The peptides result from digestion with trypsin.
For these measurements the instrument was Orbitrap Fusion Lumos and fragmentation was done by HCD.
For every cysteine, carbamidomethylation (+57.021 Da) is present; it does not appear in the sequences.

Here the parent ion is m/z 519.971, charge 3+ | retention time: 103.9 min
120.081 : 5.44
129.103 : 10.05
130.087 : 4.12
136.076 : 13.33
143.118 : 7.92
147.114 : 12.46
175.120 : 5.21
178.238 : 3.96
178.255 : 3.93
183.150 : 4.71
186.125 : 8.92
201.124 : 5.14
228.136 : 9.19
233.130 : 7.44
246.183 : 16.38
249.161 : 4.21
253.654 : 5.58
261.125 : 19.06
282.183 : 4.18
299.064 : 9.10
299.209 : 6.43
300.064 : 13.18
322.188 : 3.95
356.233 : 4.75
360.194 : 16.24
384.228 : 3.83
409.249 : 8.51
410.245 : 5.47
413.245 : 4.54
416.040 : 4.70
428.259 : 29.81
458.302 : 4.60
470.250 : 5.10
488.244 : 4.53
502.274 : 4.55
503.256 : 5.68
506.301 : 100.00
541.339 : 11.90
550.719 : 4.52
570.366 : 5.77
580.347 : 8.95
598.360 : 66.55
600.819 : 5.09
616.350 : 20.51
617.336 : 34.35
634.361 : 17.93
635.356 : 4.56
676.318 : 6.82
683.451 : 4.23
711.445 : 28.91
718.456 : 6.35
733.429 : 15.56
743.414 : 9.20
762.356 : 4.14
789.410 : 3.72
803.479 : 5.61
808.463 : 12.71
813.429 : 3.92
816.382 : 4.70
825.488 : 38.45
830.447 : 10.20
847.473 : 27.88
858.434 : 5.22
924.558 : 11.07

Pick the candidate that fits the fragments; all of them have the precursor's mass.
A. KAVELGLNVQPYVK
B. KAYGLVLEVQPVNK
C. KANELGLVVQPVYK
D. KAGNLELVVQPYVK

A, sequence KAVELGLNVQPYVK.

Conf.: 99%
Peak annotations: 129.103 [y(1)-H2O], 130.087 [y(1)-NH3], 136.076 [Y immonium], 147.114 [y(1)], 228.136 [internal LN], 233.130 [internal PY-CO], 246.183 [y(2)], 253.654 [y(4)^2], 261.125 [internal PY], 282.183 [b(3)-NH3], 299.209 [b(3)], 360.194 [internal PYV], 384.228 [internal GLNV], 409.249 [y(3)], 410.245 [b(4)-H2O], 413.245 [b(8)^2], 506.301 [y(4)], 541.339 [b(5)], 570.366 [a(6)], 580.347 [b(6)-H2O], 598.360 [b(6)], 617.336 [y(5)-NH3], 634.361 [y(5)], 683.451 [a(7)], 711.445 [b(7)], 733.429 [y(6)], 808.463 [b(8)-NH3], 825.488 [b(8)], 830.447 [y(7)-NH3], 847.473 [y(7)], 924.558 [b(9)]